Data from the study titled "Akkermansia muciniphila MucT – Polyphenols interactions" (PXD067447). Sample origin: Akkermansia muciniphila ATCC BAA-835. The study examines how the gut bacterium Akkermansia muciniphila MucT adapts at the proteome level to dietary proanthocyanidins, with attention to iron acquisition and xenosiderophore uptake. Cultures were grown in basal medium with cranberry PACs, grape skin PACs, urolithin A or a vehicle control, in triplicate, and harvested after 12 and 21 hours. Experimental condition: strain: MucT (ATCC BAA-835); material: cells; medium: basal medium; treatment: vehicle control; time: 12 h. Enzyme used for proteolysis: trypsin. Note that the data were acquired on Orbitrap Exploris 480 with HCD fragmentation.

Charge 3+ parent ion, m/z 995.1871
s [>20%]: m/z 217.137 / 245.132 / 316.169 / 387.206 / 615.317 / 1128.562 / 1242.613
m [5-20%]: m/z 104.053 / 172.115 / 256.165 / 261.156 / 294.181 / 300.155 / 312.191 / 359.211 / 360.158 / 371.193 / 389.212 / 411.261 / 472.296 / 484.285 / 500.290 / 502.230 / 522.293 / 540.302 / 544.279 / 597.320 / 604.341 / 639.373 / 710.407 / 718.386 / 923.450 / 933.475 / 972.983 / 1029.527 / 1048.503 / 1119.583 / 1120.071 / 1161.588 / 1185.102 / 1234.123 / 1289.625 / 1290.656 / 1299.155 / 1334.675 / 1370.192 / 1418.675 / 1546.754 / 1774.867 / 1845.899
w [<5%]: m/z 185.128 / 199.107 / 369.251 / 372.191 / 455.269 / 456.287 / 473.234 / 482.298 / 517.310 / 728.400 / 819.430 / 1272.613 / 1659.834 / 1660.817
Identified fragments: y_2 261.156, y_3 389.212, y_4 517.310, y_5 604.341, y_6 718.386, y_7 819.430, y_8 933.475, y_9 1048.503, y_10 1161.588, y_12 1418.675, y_13 1546.754, y_14 1659.834, y_15 1774.867, y_16 1845.899, y_16^2 923.450, y_17^2 972.983, y_18^2 1029.527, y_20^2 1128.562, y_21^2 1185.102, y_24^2 1334.675, y_25^2 1370.192, b_2 245.132, b_3 316.169, b_4 387.206, b_5 500.290, b_6 615.317, b_7 728.400, y_3-NH3 372.191, y_11-NH3 1272.613, y_20-H2O^2 1119.583, y_20-NH3^2 1120.071, y_22-NH3^2 1234.123, y_23-NH3^2 1290.656, a_2 217.137, a_4 359.211, a_5 472.296, internal LA 185.128, internal PT 199.107, internal LAA 256.165, internal LPT-H2O 294.181, internal AID 300.155, internal LPT 312.191, internal LAAI 369.251, internal LQE 371.193, internal PTLV 411.261, internal PTLVA 482.298, internal PTLVAD 597.320, immonium M 104.053
Proposed peptide: MLAAIDLPTLVADLQEQLDNTNSKQNK
Reliability: confident
Mods: none
Share of listed intensity explained: 82%
Backbone bonds with an ion: 22 of 26
Organism: Akkermansia muciniphila